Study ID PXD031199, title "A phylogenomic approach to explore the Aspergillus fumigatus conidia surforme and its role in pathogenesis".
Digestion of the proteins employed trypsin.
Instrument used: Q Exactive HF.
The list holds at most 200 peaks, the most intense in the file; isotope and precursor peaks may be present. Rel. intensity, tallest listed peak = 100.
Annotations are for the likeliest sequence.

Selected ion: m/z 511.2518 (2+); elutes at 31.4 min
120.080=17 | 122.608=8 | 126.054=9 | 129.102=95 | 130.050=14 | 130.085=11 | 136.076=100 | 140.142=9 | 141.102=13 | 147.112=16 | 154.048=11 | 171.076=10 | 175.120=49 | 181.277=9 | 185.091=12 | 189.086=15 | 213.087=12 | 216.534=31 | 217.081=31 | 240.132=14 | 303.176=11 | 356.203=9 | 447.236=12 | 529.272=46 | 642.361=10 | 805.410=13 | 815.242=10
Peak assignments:
- 175.12: y1
- 303.18: y3
- 529.27: y5
- 642.36: y6
- 805.41: y7
- 217.08: b2
- 189.09: a2
- 136.08: imm. Y
Call: SEYIPEGAR - secure
Modified residues: none | Calculated mass: 1020.4876 Da | Intensity explained: 46% | Bonds covered: 5 of 8 | Measured neutral mass: 1020.489 Da | Peptide ends: one end was not made by the enzyme | Order not shown by the fragments: S1-E2, P5-E6, G7-A8